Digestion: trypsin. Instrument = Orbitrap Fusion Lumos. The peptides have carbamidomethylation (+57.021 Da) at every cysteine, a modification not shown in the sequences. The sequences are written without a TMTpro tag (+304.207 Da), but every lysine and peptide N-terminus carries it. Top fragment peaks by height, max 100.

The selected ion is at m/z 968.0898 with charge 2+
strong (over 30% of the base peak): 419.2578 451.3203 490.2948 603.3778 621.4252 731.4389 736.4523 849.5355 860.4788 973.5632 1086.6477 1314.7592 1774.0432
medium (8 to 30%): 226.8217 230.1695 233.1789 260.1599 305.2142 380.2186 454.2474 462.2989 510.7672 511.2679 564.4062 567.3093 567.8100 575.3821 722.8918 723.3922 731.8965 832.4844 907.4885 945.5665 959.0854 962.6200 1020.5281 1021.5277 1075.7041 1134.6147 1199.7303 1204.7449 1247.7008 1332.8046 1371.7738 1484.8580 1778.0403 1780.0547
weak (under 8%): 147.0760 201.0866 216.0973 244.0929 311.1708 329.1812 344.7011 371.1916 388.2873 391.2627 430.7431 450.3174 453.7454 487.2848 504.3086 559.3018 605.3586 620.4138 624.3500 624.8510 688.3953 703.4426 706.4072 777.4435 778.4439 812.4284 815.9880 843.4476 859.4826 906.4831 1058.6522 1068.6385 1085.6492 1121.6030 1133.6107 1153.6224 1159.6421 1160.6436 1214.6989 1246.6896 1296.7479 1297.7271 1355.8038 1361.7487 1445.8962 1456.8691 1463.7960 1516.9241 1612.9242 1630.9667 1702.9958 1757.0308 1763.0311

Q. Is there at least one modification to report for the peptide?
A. No, nothing to report.

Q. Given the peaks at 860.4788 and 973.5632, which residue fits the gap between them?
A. Here the gap is 113.0844, a match for leucine or isoleucine (L/I) with its residue mass of 113.0841.

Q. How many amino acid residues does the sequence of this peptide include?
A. 12 amino acid residues.

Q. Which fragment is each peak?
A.
- cleaved tag, 305.2142
- int(LQE), 371.1916
- a(1), 391.2627
- b(1), 419.2578
- y(1), 451.3203
- a(2), 462.2989
- b(2), 490.2948
- y(2), 564.4062
- a(3), 575.3821
- b(3), 603.3778
- y(3), 621.4252
- a(4), 703.4426
- b(4), 731.4389
- y(4), 736.4523
- a(5), 832.4844
- b(5)-NH3, 843.4476
- y(5), 849.5355
- b(5), 860.4788
- a(6), 945.5665
- p-H2O++, 959.0854
- y(6), 962.6200
- b(6), 973.5632
- a(7), 1058.6522
- b(7)-H2O, 1068.6385
- y(7), 1075.7041
- b(7), 1086.6477
- b(8), 1199.7303
- y(8), 1204.7449
- b(9)-H2O, 1296.7479
- b(9)-NH3, 1297.7271
- b(9), 1314.7592
- y(9), 1332.8046
- b(10), 1371.7738
- y(10), 1445.8962
- a(11), 1456.8691
- b(11), 1484.8580
- y(11), 1516.9241

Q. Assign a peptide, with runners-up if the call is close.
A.
  NALQELIIDGIK - 99%
Another precursor seems to contribute: AQTTAENIINTLVIQ, 2+, precursor 967.05. Ions: y(1) 147.0760, y(2) 260.1599, b(2) 504.3086, b(3) 605.3586, b(4) 706.4072, b(5) 777.4435, b(6) 906.4831, b(7) 1020.5281, b(8) 1133.6107, b(9) 1246.6896